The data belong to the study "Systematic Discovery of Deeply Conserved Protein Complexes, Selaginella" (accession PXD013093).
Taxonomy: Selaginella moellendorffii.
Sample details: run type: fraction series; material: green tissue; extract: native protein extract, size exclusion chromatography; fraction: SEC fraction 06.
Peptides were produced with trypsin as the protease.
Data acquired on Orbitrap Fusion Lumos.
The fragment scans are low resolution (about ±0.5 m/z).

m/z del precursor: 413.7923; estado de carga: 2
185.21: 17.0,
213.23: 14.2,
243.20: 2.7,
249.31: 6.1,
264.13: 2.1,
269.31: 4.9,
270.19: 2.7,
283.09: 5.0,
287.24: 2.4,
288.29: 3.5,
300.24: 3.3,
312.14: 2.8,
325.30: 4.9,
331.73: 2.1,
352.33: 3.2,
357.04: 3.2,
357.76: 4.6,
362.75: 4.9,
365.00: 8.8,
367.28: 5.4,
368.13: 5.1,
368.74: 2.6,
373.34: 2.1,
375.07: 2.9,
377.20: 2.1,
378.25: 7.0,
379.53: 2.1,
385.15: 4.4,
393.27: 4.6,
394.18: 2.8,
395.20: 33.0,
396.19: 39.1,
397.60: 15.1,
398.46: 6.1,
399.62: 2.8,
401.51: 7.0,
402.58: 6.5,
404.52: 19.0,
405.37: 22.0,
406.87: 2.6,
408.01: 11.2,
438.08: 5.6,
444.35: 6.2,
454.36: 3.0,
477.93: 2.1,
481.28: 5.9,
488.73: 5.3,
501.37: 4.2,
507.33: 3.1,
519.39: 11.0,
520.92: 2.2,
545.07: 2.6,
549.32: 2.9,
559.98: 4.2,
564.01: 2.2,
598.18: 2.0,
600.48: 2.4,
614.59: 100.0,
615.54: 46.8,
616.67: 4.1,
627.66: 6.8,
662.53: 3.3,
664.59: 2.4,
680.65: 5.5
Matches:
1. LVLQILK [80%]
2. LVLQLLK [15%]
Ion assignments for the leading candidate:
185.21: 17.0 [a2+],
213.23: 14.2 [b2+],
243.20: 2.7 [?],
249.31: 6.1 [?],
264.13: 2.1 [?],
269.31: 4.9 [?],
270.19: 2.7 [?],
283.09: 5.0 [?],
287.24: 2.4 [?],
288.29: 3.5 [?],
300.24: 3.3 [?],
312.14: 2.8 [?],
325.30: 4.9 [?],
331.73: 2.1 [?],
352.33: 3.2 [?],
357.04: 3.2 [?],
357.76: 4.6 [?],
362.75: 4.9 [?],
365.00: 8.8 [?],
367.28: 5.4 [?],
368.13: 5.1 [?],
368.74: 2.6 [?],
373.34: 2.1 [y3+],
375.07: 2.9 [?],
377.20: 2.1 [?],
378.25: 7.0 [?],
379.53: 2.1 [?],
385.15: 4.4 [?],
393.27: 4.6 [?],
394.18: 2.8 [?],
395.20: 33.0 [?],
396.19: 39.1 [?],
397.60: 15.1 [?],
398.46: 6.1 [?],
399.62: 2.8 [?],
401.51: 7.0 [?],
402.58: 6.5 [?],
404.52: 19.0 [?],
405.37: 22.0 [?],
406.87: 2.6 [?],
408.01: 11.2 [?],
438.08: 5.6 [?],
444.35: 6.2 [?],
454.36: 3.0 [b4+],
477.93: 2.1 [?],
481.28: 5.9 [?],
488.73: 5.3 [?],
501.37: 4.2 [y4+],
507.33: 3.1 [?],
519.39: 11.0 [?],
520.92: 2.2 [?],
545.07: 2.6 [?],
549.32: 2.9 [?],
559.98: 4.2 [?],
564.01: 2.2 [?],
598.18: 2.0 [?],
600.48: 2.4 [?],
614.59: 100.0 [y5+],
615.54: 46.8 [y5+ 13C],
616.67: 4.1 [?],
627.66: 6.8 [?],
662.53: 3.3 [?],
664.59: 2.4 [?],
680.65: 5.5 [b6+]